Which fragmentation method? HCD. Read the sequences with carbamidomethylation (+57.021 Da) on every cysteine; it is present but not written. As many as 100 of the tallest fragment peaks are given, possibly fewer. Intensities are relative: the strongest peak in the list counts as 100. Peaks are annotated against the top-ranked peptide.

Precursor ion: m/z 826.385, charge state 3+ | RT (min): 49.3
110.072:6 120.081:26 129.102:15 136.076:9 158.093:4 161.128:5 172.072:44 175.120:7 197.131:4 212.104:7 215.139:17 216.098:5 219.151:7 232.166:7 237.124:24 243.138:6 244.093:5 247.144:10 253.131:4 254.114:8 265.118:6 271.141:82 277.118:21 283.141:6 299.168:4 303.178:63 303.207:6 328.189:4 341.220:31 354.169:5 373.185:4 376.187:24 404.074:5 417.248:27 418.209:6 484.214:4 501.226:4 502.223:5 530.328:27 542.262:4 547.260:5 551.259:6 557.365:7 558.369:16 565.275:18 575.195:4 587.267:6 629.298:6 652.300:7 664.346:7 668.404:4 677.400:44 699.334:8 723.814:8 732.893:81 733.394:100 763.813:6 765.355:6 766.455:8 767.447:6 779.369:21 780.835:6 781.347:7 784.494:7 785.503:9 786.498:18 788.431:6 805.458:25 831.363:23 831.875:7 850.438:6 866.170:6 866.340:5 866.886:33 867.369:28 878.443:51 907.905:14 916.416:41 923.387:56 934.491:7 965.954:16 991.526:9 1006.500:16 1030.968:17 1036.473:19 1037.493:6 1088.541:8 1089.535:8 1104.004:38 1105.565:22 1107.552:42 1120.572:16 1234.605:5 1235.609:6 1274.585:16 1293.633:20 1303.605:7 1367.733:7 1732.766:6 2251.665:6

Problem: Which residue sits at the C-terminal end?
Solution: Arginine, symbol R.

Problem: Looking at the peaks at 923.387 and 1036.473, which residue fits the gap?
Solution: The peaks are 113.086 apart, matching leucine or isoleucine (L/I) with residue mass 113.084.

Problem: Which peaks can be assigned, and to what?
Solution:
ion	m/z
y1 +R	175.120
y2 +Q	303.178
y4 +FD	565.275
y4^2	283.141
y8	923.387
y9 +L	1036.473
y10^2 +H	587.267
y11 +T	1274.585
y13^2 +GD	723.814
y14^2 +N	780.835
y15^2 +T	831.363
y16 +A	1732.766
y16^2	866.886
y17^2 +V	916.416
y18^2 +V	965.954
y20^2 +FE	1104.004
b2 +NG	172.072
b3 +V	271.141
b4 +F	418.209
b5 +E	547.260
b11	1088.541
y1-NH3	158.093
y17-NH3^2	907.905
b3-H2O	253.131
b3-NH3	254.114
b6-NH3	629.298
int. GGE	244.093
int. EVV	328.189
int. VFE	376.187
imm H	110.072
imm F	120.081
b11 13C	1089.535

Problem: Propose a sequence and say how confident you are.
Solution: NGVFEVVATNGDTHLGGEDFDQR
Conf.: secure

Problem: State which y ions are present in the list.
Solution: y1, y2, y4, y8, y9, y10, y11, y13, y14, y15, y16, y17, y18 and y20.

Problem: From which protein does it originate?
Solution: Endoplasmic reticulum chaperone BiP (HSPA5, P11021), residues 239 to 261.